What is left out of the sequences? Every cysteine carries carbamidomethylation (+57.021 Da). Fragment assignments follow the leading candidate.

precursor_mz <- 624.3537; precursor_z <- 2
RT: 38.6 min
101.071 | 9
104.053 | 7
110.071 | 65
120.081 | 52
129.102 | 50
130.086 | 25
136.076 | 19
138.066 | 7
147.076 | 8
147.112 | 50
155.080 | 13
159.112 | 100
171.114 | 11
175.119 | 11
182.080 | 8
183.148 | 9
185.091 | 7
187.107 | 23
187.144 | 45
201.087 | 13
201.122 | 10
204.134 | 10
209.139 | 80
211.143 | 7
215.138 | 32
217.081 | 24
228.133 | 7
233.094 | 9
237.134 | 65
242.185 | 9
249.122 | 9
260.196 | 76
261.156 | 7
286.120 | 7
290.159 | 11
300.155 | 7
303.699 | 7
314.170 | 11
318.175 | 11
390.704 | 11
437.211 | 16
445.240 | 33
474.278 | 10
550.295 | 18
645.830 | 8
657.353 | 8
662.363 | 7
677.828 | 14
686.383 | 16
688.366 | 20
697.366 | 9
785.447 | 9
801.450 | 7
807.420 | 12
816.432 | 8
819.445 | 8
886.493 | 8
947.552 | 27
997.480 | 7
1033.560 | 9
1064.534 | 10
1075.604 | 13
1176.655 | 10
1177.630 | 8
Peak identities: imm. F (120.081), y1 (147.112), y1-H2O (129.102), a2 (187.144), y4 (445.240), b2 (215.138), y1-NH3 (130.086), y7 (686.383), y8 (785.447), y10 (1033.560), y9 (886.493), y2 (261.156), internal-VGA (228.133)
Best candidate: TLFTVGALPSNK, 99%
Modifications: none | Error: +0.6 ppm | Precursor neutral mass: 1246.693 Da | Residues whose order the peaks leave open: T1-L2, G6-L8, P9-S10

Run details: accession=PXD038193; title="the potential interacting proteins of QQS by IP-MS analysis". Taxonomy: Arabidopsis thaliana. Sample details: material: anthers; time: flower stage 12-15; genotype: QQS overexpression (35S:QQS-Flag); extract: anti-FLAG immunoprecipitation. Protease for the digest: trypsin. Measured on LTQ (HCD).